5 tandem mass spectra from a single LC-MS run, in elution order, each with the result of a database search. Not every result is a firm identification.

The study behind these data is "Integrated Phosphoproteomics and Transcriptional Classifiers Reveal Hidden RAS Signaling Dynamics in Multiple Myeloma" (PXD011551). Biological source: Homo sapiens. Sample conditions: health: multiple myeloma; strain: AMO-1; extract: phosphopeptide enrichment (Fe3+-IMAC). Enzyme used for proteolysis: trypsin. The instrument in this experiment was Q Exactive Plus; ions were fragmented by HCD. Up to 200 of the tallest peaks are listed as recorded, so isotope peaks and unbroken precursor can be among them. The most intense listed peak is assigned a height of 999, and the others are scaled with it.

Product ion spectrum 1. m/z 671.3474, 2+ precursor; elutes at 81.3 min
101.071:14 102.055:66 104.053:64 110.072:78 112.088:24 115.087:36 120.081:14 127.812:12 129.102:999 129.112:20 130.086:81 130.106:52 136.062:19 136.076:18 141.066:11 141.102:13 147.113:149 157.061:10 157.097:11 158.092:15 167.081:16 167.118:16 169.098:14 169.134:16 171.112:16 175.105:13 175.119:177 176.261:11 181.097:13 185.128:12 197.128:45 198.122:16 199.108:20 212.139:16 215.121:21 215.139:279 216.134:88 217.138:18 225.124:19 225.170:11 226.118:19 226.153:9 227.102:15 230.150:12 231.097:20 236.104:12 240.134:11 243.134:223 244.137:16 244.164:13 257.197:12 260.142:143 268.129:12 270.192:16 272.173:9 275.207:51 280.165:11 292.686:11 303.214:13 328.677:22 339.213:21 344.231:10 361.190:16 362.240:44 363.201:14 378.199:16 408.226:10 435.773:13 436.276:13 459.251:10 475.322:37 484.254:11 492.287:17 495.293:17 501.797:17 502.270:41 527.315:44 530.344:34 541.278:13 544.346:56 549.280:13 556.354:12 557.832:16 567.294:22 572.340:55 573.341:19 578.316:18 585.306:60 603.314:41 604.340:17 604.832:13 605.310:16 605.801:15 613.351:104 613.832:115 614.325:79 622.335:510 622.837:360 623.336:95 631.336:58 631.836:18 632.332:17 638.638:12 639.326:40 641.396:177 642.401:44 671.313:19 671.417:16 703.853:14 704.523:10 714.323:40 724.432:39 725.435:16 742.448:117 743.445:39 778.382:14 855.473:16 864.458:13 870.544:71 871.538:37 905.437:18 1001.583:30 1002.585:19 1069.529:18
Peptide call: ELMKTPS(+79.97)ISKK
Confidence: very strong
Other candidates: none found
PTMs: phosphorylation on S7; Formula: C55H101N14O20PS; Mass error: +2.1 ppm; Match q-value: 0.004; Organism: Homo sapiens; Measured neutral mass: 1340.680 Da
Explained peaks: 102.055 a1; 104.053 Imm-M; 129.102 y1-H2O; 130.086 y1-NH3; 130.106 y1-H2O isotope; 147.113 y1; 215.139 a2; 225.124 b2-H2O; 243.134 b2; 244.137 b2 isotope; 257.197 y2-H2O; 275.207 y2; 344.231 y3-H2O; 361.190 internal MKT; 362.240 y3; 435.773 y8-H3PO4++; 436.276 y8-H3PO4++ isotope; 475.322 y4; 484.254 b4-H2O; 502.270 b4; 541.278 y9-H2O++; 544.346 y5-H3PO4; 557.832 y10-H3PO4++; 585.306 b5-H2O; 603.314 b5; 641.396 y6-H3PO4; 642.401 y6-H3PO4 isotope; 742.448 y7-H3PO4; 870.544 y8-H3PO4; 1001.583 y9-H3PO4; 1002.585 y9-H3PO4 isotope

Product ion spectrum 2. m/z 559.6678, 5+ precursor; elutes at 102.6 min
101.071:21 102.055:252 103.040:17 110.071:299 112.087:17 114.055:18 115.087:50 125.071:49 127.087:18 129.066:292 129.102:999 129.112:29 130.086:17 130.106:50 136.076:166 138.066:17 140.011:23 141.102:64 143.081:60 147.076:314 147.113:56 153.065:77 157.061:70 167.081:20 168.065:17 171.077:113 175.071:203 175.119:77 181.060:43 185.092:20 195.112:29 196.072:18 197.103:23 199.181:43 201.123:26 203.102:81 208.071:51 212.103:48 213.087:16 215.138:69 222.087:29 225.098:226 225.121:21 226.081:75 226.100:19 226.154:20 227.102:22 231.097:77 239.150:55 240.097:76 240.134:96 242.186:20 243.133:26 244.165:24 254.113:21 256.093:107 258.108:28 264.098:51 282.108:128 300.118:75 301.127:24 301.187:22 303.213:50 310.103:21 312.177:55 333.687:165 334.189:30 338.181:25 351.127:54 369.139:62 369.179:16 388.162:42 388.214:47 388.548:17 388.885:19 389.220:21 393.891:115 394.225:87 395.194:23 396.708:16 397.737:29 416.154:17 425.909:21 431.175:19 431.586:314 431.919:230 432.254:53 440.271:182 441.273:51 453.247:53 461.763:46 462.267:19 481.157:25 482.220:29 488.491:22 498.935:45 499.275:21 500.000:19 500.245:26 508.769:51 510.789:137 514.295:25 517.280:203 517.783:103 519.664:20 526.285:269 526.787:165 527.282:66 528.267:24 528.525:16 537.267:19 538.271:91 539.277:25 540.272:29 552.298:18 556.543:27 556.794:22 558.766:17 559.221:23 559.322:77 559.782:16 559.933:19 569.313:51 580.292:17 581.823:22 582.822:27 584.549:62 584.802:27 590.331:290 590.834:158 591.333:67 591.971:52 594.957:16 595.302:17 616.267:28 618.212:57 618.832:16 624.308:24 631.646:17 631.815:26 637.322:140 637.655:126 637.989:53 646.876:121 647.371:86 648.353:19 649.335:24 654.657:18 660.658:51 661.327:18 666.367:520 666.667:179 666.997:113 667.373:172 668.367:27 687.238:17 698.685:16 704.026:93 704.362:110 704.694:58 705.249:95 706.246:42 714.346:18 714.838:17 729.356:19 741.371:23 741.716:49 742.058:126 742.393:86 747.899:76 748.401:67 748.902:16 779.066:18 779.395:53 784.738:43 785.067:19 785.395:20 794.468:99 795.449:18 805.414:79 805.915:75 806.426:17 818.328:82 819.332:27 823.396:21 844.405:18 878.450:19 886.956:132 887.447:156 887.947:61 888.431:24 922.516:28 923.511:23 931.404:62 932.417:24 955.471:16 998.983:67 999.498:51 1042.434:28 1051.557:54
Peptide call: SSS(+79.97)TELLSHYDSDIKEQKPEHRK
Confidence: very weak
Other candidates: SSST(+79.97)ELLSHYDSDIKEQKPEHRK [very weak]; SSSTELLS(+79.97)HYDSDIKEQKPEHRK [very weak]; S(+79.97)SSTELLSHYDSDIKEQKPEHRK [very weak]
Positional isomers that this scan does not fully resolve.
Organism: Homo sapiens; Measured neutral mass: 2793.303 Da
Explained peaks (first sequence): 101.071 Imm-Q; 102.055 Imm-E; 110.071 Imm-H; 112.087 Imm-R-NH3; 129.102 y1-H2O; 129.112 Imm-R; 130.086 y1-NH3; 130.106 y1-H2O isotope; 136.076 Imm-Y; 147.076 a2; 147.113 y1; 157.061 b2-H2O; 175.071 b2; 197.103 internal SH-CO; 201.123 internal LS; 203.102 internal TE-CO; 213.087 internal TE-H2O; 215.138 internal EL-CO; 225.098 internal SH; 226.100 internal SH isotope; 226.154 internal KP; 227.102 internal PE; 231.097 internal TE; 240.097 internal EQ-H2O; 242.186 internal IK; 243.133 internal EL; 258.108 internal EQ; 301.127 internal HY; 303.213 y2; 333.687 y5++; 334.189 y5++ isotope; 338.181 internal LSH; 388.162 internal SHY; 393.891 y9+++; 394.225 y9+++ isotope; 397.737 y6++; 416.154 internal HYD; 431.175 internal DSDI; 431.586 y10+++; 431.919 y10+++ isotope; 432.254 y10+++ 2nd isotope; 440.271 y3; 441.273 y3 isotope; 453.247 y7-NH3++; 461.763 y7++; 462.267 y7++ isotope; 481.157 internal YDSD; 498.935 y12+++; 514.295 internal KEQK; 517.280 y8-H2O++; 517.783 y8-H2O++ isotope; 526.285 y8++; 526.787 y8++ isotope; 552.298 y4-NH3; 569.313 y4; 581.823 y9-NH3++; 590.331 y9++; 590.834 y9++ isotope; 591.333 y9++ 2nd isotope; 637.322 y15+++; 637.655 y15+++ isotope; 637.989 y15+++ 2nd isotope; 646.876 y10++; 648.353 y5-H2O; 649.335 y5-NH3; 666.367 y5; 667.373 y5 isotope; 704.026 y17+++; 704.362 y17+++ isotope; 704.694 y17+++ 2nd isotope; 741.716 y18+++; 742.058 y18+++ isotope; 742.393 y18+++ 2nd isotope; 747.899 y12++; 748.401 y12++ isotope; 748.902 y12++ 2nd isotope; 784.738 y19+++; 785.067 y19+++ isotope; 785.395 y19+++ 2nd isotope; 794.468 y6; 805.414 y13++; 805.915 y13++ isotope; 823.396 b15-H3PO4++; 878.450 y14-NH3++; 886.956 y14++; 922.516 y7; 923.511 y7 isotope; 955.471 y15++; 998.983 y16++; 1051.557 y8

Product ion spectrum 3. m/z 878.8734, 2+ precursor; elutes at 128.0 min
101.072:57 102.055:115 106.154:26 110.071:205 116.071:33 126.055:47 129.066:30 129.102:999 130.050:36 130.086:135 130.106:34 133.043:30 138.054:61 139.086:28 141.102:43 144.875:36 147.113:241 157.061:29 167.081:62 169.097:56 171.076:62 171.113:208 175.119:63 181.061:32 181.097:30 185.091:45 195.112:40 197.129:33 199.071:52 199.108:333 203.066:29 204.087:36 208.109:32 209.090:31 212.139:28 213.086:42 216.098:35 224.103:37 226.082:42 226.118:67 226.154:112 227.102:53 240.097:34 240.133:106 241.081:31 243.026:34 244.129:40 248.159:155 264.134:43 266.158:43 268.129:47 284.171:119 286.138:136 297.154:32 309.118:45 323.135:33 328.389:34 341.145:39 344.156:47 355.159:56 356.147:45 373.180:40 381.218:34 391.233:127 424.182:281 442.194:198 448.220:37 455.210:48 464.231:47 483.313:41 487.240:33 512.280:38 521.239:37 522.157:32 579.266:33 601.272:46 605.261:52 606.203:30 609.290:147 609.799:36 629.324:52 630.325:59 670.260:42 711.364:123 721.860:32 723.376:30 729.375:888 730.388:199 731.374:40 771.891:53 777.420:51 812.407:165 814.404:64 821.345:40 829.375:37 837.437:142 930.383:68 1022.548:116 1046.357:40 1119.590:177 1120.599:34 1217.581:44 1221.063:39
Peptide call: TPSSS(+79.97)PPIT(+79.97)PPASETK
Confidence: moderate
Other candidates: TPSS(+79.97)SPPIT(+79.97)PPASETK [very weak]; TPS(+79.97)SSPPIT(+79.97)PPASETK [very weak]
Positional isomers that this scan does not fully resolve.
Organism: Homo sapiens; Measured neutral mass: 1755.732 Da
Explained peaks (first sequence): 102.055 Imm-E; 129.102 y1-H2O; 130.086 y1-NH3; 130.106 y1-H2O isotope; 147.113 y1; 171.113 a2; 181.097 b2-H2O; 199.108 b2; 248.159 y2; 268.129 b3-H2O; 286.138 b3; 355.159 b4-H2O; 442.194 b5-H3PO4; 464.231 y4; 522.157 b5-H2O; 609.290 y11++; 711.364 y7-H2O; 729.375 y7; 812.407 y8-H3PO4; 930.383 b9-H3PO4; 1022.548 y10-H3PO4; 1119.590 y11-H3PO4; 1120.599 y11-H3PO4 isotope; 1217.581 y11

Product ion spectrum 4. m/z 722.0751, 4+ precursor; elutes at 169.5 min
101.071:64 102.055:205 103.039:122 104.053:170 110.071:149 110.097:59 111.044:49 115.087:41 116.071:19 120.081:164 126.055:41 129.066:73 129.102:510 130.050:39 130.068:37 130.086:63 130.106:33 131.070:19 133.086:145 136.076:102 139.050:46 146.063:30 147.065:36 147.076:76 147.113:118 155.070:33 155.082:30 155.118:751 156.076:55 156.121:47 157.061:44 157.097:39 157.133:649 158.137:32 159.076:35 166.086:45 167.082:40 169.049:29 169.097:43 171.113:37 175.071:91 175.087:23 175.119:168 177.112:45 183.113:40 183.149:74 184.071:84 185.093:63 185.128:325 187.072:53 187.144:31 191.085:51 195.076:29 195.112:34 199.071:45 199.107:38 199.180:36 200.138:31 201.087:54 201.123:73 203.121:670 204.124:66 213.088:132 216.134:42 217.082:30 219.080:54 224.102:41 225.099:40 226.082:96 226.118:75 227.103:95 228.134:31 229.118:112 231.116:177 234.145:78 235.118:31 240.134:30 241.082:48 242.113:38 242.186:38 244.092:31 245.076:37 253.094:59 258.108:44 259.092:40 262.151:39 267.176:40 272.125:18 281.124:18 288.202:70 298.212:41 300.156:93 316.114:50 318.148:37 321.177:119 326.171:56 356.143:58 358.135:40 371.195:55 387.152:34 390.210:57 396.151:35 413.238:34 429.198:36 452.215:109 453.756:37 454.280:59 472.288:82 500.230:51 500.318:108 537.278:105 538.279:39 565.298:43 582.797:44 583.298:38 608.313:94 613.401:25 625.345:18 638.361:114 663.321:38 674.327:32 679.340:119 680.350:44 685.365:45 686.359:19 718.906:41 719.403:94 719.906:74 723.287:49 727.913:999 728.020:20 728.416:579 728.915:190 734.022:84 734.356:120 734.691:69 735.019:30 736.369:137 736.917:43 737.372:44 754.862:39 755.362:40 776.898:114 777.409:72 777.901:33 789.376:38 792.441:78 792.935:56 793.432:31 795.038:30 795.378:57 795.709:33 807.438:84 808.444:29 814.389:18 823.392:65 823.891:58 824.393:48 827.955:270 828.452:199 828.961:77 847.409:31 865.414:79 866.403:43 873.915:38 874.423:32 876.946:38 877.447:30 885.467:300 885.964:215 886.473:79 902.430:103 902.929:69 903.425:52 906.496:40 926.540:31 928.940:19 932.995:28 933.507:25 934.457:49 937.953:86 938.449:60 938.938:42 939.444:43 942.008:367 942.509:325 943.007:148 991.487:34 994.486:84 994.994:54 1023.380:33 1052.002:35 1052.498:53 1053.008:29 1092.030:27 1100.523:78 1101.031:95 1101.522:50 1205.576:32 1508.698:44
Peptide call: VMSS(+79.97)SNPDLAGTHSAADEEVKNIMSSK
Confidence: very weak
Other candidates: VMS(+79.97)SSNPDLAGTHSAADEEVKNIMSSK [very weak]; VMSSS(+79.97)NPDLAGTHSAADEEVKNIMSSK [very weak]
Positional isomers that this scan does not fully resolve.
Organism: Homo sapiens; Measured neutral mass: 2884.271 Da
Explained peaks (first sequence): 102.055 Imm-E; 104.053 Imm-M; 110.071 Imm-H; 129.102 y1-H2O; 130.086 y1-NH3; 147.113 y1; 203.121 a2; 204.124 a2 isotope; 216.134 y2-H2O; 231.116 b2; 234.145 y2; 258.108 internal AAD; 300.156 internal DLA; 316.114 internal ADE; 318.148 b3; 321.177 y3; 326.171 internal PDL; 387.152 internal AADE; 452.215 y4; 453.756 y8++; 565.298 y5; 582.797 y10++; 583.298 y10++ isotope; 663.321 y19+++; 679.340 y6; 734.022 y21+++; 734.356 y21+++ isotope; 734.691 y21+++ 2nd isotope; 735.019 y21+++ 3rd isotope; 754.862 y14++; 755.362 y14++ isotope; 807.438 y7; 808.444 y7 isotope; 814.389 y15-H2O++; 823.392 y15++; 823.891 y15++ isotope; 824.393 y15++ 2nd isotope; 865.414 y16-NH3++; 873.915 y16++; 874.423 y16++ isotope; 902.430 y17++; 902.929 y17++ isotope; 903.425 y17++ 2nd isotope; 906.496 y8; 928.940 y18-H2O++; 937.953 y18++; 938.449 y18++ isotope; 994.486 y19++; 994.994 y19++ isotope; 1052.002 y20++; 1052.498 y20++ isotope; 1053.008 y20++ 2nd isotope; 1092.030 y21-NH3++; 1100.523 y21++; 1101.031 y21++ isotope; 1508.698 y14

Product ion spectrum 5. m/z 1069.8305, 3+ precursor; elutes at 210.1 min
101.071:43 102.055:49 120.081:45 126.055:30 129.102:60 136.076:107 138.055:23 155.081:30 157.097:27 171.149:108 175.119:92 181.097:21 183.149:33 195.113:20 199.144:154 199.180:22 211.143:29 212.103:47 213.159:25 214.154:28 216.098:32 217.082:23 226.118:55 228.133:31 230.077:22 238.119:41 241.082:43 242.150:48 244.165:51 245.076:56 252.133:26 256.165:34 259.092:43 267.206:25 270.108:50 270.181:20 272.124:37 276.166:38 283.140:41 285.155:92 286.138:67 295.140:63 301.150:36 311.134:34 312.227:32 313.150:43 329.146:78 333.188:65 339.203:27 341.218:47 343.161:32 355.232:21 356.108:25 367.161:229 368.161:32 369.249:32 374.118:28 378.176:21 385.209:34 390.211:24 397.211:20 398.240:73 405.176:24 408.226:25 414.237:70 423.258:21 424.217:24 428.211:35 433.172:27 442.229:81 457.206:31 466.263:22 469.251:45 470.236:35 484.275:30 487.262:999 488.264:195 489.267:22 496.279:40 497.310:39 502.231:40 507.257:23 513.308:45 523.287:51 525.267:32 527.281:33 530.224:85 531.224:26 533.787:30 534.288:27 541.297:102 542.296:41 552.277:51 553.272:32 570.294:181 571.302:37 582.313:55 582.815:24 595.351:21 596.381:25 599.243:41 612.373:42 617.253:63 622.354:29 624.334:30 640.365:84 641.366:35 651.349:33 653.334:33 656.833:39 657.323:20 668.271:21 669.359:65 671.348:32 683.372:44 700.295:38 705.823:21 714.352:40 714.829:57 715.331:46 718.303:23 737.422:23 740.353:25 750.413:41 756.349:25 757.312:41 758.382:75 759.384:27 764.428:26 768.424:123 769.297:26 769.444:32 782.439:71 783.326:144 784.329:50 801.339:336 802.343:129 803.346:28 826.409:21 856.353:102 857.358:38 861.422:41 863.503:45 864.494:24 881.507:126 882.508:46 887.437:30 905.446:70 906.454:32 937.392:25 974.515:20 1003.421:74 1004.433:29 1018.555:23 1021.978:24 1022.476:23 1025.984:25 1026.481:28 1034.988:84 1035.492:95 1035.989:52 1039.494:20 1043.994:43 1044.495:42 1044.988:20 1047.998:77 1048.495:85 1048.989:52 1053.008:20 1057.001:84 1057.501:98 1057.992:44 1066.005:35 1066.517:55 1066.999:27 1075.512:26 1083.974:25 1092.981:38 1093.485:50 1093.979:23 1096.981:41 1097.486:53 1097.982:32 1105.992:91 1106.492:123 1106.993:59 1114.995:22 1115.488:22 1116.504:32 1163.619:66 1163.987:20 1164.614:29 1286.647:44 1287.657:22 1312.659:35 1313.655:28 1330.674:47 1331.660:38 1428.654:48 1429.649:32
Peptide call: VVLGDGVQLPPGDYSTT(+79.97)PGGTLFSTT(+79.97)PGGTR
Confidence: weak
Other candidates: VVLGDGVQLPPGDYS(+79.97)TTPGGTLFSTT(+79.97)PGGTR [very weak]; VVLGDGVQLPPGDYST(+79.97)TPGGTLFSTT(+79.97)PGGTR [very weak]; VVLGDGVQLPPGDY(+79.97)STTPGGTLFSTT(+79.97)PGGTR [very weak]
Positional isomers that this scan does not fully resolve.
Organism: Homo sapiens; Measured neutral mass: 3206.470 Da
Explained peaks (first sequence): 101.071 Imm-Q; 120.081 Imm-F; 129.102 internal GV-CO; 136.076 Imm-Y; 155.081 internal PG; 157.097 internal GV; 171.149 a2; 175.119 y1; 183.149 internal LP-CO; 195.113 internal PP; 199.144 b2; 211.143 internal LP; 212.103 internal PGG; 213.159 internal VL; 214.154 internal QL-CO; 216.098 internal GGT; 228.133 internal VQ; 230.077 internal GDG; 242.150 internal QL; 252.133 internal PPG; 270.108 internal PGD; 270.181 internal VLG; 272.124 internal DGV; 276.166 y2; 285.155 internal GVQ; 286.138 internal LGD; 312.227 b3; 313.150 internal PGGT; 329.146 internal GDGV; 333.188 y3; 339.203 internal QLP; 341.218 internal VQL; 343.161 internal LGDG; 367.161 internal PPGD; 368.161 internal PPGD isotope; 369.249 b4; 385.209 internal VLGD; 390.211 y4; 398.240 internal GVQL; 433.172 internal PGDY; 466.263 b5-H2O; 469.251 y5-H2O; 470.236 y5-NH3; 484.275 b5; 487.262 y5; 488.264 y5 isotope; 489.267 y5 2nd isotope; 523.287 b6-H2O; 530.224 internal PPGDY; 531.224 internal PPGDY isotope; 541.297 b6; 542.296 b6 isotope; 570.294 y6-H3PO4; 571.302 y6-H3PO4 isotope; 612.373 a7; 617.253 internal PPGDYS; 622.354 b7-H2O; 640.365 b7; 641.366 b7 isotope; 668.271 y6; 671.348 y7-H3PO4; 705.823 y14-H2O++; 714.829 y14++; 715.331 y14++ isotope; 750.413 b8-H2O; 756.349 y15-H3PO4++; 758.382 y8-H3PO4; 759.384 y8-H3PO4 isotope; 768.424 b8; 856.353 y8; 857.358 y8 isotope; 863.503 b9-H2O; 881.507 b9; 882.508 b9 isotope; 905.446 y9-H3PO4; 906.454 y9-H3PO4 isotope; 1003.421 y9; 1004.433 y9 isotope; 1114.995 y22-H3PO4++; 1115.488 y22-H3PO4++ isotope; 1116.504 y10; 1163.987 y22++; 1330.674 y14-H3PO4; 1428.654 y14; 1429.649 y14 isotope